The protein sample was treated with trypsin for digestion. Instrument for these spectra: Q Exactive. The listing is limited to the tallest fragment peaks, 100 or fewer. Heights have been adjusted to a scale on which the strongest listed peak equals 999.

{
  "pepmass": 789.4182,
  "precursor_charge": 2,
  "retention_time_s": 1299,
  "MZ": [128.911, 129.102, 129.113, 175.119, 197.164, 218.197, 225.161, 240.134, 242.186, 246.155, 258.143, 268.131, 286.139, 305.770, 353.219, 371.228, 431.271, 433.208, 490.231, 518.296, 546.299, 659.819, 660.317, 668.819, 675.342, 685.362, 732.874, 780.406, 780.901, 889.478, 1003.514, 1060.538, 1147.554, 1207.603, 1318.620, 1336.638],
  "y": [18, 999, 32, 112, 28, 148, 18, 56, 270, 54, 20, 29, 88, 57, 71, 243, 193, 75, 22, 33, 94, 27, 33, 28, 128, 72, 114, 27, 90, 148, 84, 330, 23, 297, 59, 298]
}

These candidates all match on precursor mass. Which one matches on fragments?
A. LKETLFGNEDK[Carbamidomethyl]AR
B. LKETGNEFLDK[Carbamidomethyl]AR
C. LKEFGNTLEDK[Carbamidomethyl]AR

Selected: C, LKEFGNTLEDK[Carbamidomethyl]AR. Tally of matched b and y ions: 12 for A, 11 for B and 15 for C.

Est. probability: 90%
Assigned peaks:
| m/z | ion |
|---|---|
| 175.119 | y1 |
| 246.155 | y2 |
| 431.271 | y3 |
| 546.299 | y4 |
| 675.342 | y5 |
| 889.478 | y7 |
| 1003.514 | y8 |
| 1060.538 | y9 |
| 1207.603 | y10 |
| 1336.638 | y11 |
| 732.874 | y12++ |
| 242.186 | b2 |
| 371.228 | b3 |
| 518.296 | b4 |
| 1147.554 | b10 |
| 659.819 | y11-H2O++ |
| 660.317 | y11-NH3++ |
| 225.161 | b2-NH3 |
| 353.219 | b3-H2O |
| 780.406 | p-H2O++ |
| 780.901 | p-NH3++ |
| 240.134 | int(KE-H2O) |
| 258.143 | int(KE) |
| 129.113 | imm R |